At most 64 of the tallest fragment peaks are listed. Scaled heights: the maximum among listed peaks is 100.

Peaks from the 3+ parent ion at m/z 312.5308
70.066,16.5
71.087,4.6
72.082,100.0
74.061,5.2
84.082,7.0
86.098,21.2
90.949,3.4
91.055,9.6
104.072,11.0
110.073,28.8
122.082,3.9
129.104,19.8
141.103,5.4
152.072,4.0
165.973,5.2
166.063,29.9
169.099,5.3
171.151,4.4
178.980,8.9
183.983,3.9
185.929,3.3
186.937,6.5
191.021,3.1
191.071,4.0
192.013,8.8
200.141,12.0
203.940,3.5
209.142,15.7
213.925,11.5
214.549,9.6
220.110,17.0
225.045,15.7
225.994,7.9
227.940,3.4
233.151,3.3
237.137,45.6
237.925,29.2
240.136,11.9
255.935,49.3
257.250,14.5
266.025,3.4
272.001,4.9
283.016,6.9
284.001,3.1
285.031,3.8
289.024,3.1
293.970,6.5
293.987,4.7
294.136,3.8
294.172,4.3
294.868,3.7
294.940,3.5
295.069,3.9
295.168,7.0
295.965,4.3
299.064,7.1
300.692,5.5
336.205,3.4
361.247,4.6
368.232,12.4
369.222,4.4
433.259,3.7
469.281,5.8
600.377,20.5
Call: VVHPAAKTL, confident, 99%
Elemental formula: C43H74N12O11; Calculated monoisotopic mass: 934.5600 Da; Error: +11.3 ppm; Explained intensity: 37%; Backbone bonds with an ion: 5 of 8; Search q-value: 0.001; Protein: T-complex protein 1 subunit eta (CCT7, Q99832); Species: Homo sapiens; Neutral mass: 934.571 Da; Stretches of unproven order: T8-L9
Assigned peaks: 233.15 [y2], 361.25 [y3], 600.38 [y6], 300.69 [y6++], 369.22 [y7++], 336.21 [b3], 433.26 [b4], 171.15 [a2], 240.14 [int PAA], 368.23 [int PAAK], 469.28 [int PAAKT], 70.07 [P immonium], 72.08 [V immonium], 74.06 [T immonium], 84.08 [K-NH3 immonium], 86.10 [L/I immonium], 110.07 [H immonium]

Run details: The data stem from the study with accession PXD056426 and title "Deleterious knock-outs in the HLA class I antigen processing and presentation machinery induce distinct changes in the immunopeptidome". The origin of the sample is Homo sapiens. Sample details: strain: HAP1; material: cultured cells; extract: HLA class I immunopeptides (W6/32 immunoprecipitation). No protease was added before measurement. MS/MS on Q Exactive HF, fragmentation by HCD.